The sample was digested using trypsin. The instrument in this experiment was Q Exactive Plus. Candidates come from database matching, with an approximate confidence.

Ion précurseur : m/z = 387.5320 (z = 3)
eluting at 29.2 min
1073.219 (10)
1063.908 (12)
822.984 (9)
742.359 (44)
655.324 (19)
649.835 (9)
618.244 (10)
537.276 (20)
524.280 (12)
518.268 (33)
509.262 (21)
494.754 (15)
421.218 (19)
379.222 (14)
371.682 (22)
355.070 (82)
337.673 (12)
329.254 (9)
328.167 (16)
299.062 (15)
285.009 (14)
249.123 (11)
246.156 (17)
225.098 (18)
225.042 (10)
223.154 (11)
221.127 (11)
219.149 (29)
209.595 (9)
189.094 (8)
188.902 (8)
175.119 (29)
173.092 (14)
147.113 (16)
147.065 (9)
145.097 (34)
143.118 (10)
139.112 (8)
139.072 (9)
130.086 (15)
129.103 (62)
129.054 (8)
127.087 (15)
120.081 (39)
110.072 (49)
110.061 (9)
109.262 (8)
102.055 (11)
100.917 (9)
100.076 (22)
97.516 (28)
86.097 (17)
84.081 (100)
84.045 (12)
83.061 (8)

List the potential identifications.
ATFVSHGNTAR, 0.99

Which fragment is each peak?
110.072 H immonium, 742.359 y7, 120.081 F immonium, 145.097 a2, 518.268 y5, 175.119 y1, 371.682 y7²⁺, 655.324 y6, 421.218 y8²⁺, 246.156 y2, 328.167 y6²⁺, 494.754 y9²⁺, 173.092 b2

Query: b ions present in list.
b2.

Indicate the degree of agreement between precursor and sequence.
Theoretical m/z 387.5317; mass error +0.6 ppm.

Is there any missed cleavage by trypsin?
No site was missed.

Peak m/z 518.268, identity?
The ion at m/z 518.268 is y5, corresponding to the last 5 residues (GNTAR), charge 1+.